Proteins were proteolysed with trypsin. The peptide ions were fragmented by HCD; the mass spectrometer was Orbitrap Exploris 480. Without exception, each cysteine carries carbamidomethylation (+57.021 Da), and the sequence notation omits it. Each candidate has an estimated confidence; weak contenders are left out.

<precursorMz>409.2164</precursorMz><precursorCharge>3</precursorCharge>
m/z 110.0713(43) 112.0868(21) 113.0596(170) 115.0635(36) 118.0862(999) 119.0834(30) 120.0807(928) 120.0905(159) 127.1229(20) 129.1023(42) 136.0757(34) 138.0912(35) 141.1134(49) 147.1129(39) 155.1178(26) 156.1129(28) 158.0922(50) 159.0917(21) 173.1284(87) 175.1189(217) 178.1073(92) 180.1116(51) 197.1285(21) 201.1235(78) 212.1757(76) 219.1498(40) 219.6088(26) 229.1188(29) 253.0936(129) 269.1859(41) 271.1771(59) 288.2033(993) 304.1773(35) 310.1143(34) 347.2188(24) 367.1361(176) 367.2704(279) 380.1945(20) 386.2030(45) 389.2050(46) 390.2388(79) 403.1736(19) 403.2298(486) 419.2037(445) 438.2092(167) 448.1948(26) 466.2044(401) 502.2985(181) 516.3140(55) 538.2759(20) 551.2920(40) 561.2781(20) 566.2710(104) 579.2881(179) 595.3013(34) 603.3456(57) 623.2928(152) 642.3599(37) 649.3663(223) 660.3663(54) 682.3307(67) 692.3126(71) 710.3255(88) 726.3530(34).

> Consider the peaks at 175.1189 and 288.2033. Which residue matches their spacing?
The interval measures 113.0844 and matches leucine or isoleucine (L/I), residue mass 113.0841.

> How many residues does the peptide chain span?
Length: 10 residues.

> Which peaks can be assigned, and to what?
175.1189 = y1; 288.2033 = y2; 403.2298 = y3; 516.3140 = y4; 603.3456 = y5; 660.3663 = y6; 304.1773 = b2; 419.2037 = b3; 566.2710 = b4; 623.2928 = b5; 710.3255 = b6; 158.0922 = y1-NH3; 271.1771 = y2-NH3; 386.2030 = y3-NH3; 642.3599 = y6-H2O; 692.3126 = b6-H2O; 538.2759 = a4; 595.3013 = a5; 682.3307 = a6; 173.1284 = internal-SI-CO; 201.1235 = internal-SI; 229.1188 = internal-ID; 112.0868 = immonium R-NH3; 120.0807 = immonium F

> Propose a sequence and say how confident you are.
RFDFGSIDIR [secure]